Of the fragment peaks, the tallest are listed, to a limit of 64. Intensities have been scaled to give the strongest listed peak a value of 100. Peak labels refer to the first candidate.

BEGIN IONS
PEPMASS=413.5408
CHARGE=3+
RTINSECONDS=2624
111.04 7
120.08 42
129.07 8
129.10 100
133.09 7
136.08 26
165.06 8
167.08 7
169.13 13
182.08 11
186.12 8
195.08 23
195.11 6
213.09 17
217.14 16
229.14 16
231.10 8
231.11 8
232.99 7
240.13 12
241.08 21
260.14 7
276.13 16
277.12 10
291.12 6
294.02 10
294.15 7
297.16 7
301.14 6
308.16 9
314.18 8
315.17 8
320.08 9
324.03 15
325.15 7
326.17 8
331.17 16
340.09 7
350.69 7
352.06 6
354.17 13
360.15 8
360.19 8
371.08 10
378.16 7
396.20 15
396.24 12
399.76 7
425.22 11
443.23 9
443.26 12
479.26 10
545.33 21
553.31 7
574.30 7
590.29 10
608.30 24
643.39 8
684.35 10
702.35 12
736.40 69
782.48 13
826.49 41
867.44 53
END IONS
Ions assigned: y2 +QF = 294.15, y4 +GK = 479.26, y4^2 = 240.13, y5 +E = 608.30, y6 +K = 736.40, y7 +M = 867.44, y2-H2O = 276.13, y2-NH3 = 277.12, y5-H2O = 590.29, y6-NH3^2 = 360.19, y7-H2O^2 = 425.22, b2-H2O = 241.08, b3-H2O = 354.17, a2 = 231.10, int(KEG-H2O) = 297.16, int(GKQ) = 314.18, int(KEG) = 315.17, int(EGKQ) = 443.23, int(KEGK) = 443.26, F immonium = 120.08
Suggested sequence: EEIMKEGKQF
Confidence in the match: high
Mods: none; Formula: C54H87N13O18S; Error: -0.6 ppm; Share of listed intensity explained: 38%; Backbone bonds with an ion: 5 of 9; Protein: Acyl-coenzyme A diphosphatase NUDT19 (NUDT19, A8MXV4); Measured neutral mass: 1237.601 Da; Residues the ladder does not order: E1-I3, G7-K8, Q9-F10

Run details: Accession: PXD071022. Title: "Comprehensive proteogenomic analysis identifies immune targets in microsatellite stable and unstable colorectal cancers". The sample analysed here came from Homo sapiens. The sample: material: primary tumor tissue (colon); clinical group: colorectal signet ring cell carcinoma; extract: HLA class I peptides (W6/32 immunoprecipitation). Was there a digestion step? No, the peptides were measured without protease treatment. Instrument of acquisition: Orbitrap Ascend.